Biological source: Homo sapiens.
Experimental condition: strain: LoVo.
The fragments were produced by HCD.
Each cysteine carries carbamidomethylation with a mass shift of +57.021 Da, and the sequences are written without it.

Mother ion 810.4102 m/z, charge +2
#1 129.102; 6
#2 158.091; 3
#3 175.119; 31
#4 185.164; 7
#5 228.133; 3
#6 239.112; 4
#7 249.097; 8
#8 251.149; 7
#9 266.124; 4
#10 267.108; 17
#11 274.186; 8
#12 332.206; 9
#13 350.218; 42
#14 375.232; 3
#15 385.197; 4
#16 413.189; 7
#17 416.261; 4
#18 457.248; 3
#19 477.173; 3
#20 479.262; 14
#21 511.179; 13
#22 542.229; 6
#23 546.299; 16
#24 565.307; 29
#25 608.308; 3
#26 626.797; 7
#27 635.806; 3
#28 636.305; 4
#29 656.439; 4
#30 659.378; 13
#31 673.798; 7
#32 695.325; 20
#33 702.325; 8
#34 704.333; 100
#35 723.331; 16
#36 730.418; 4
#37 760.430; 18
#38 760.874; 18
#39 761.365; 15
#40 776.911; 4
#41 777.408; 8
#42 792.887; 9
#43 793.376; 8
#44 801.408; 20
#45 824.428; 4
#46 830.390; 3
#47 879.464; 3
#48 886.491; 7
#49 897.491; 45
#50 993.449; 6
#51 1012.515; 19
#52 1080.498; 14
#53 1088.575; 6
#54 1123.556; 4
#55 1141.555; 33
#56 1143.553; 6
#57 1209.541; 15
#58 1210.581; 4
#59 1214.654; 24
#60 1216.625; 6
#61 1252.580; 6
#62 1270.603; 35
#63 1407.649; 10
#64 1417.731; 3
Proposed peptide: VLHEEDHTLGNSLR
Posterior probability: 0.99
Modifications: none | Calculated monoisotopic mass: 1618.8063 Da | Error: -0.3 ppm | Cleavages seen: 11 of 13 | Source protein: DNA-directed RNA polymerases I and III subunit RPAC2 (POLR1D, P0DPB6) | Observed mass: 1618.806 Da | Stretches of unproven order: G10-N11, S12-L13
Peak annotations: y1 175.119; y3 375.232; y5 546.299; y6 659.378; y7 760.430; y8 897.491; y9 1012.515; y10 1141.555; y11 1270.603; y11++ 635.806; y12 1407.649; y12++ 704.333; y13++ 760.874; b3 350.218; b4 479.262; b5 608.308; b6 723.331; y1-NH3 158.091; y8-H2O 879.464; y10-H2O 1123.556; y11-H2O 1252.580; y11-H2O++ 626.797; y12-H2O++ 695.325; b3-H2O 332.206; a2 185.164; parent-H2O++ 801.408; internal HT 239.112; internal HE-H2O 249.097; internal LH 251.149; internal HE 267.108; internal HEED 511.179; y11++ isotope 636.305
Apparently also in the isolation window: FAGHESYQNMGPQR (2+), giving b4 413.189; y4 457.248; y7 830.390; y8 993.449